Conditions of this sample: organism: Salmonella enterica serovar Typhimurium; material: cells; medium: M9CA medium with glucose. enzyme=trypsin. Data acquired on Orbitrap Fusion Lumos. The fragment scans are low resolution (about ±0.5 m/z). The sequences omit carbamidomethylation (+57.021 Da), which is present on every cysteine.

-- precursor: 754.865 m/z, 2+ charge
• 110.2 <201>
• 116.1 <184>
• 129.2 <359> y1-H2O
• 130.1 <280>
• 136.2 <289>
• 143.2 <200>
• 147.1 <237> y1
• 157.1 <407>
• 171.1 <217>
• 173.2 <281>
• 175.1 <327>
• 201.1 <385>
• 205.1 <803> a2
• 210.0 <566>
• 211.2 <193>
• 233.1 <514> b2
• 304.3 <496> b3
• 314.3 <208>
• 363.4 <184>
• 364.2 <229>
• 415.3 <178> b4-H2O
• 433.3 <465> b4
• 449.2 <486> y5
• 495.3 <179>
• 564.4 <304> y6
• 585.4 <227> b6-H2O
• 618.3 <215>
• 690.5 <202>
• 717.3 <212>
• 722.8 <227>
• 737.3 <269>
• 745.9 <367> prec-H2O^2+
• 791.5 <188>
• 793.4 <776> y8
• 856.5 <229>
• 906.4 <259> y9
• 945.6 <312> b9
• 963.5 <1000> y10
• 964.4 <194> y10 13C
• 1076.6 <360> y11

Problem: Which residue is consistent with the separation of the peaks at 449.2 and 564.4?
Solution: It works out to 115.2, which fits aspartate (D) (residue mass 115.0).

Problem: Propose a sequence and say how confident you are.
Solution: TMAEIGITQDGTSGK
Est. probability: 0.99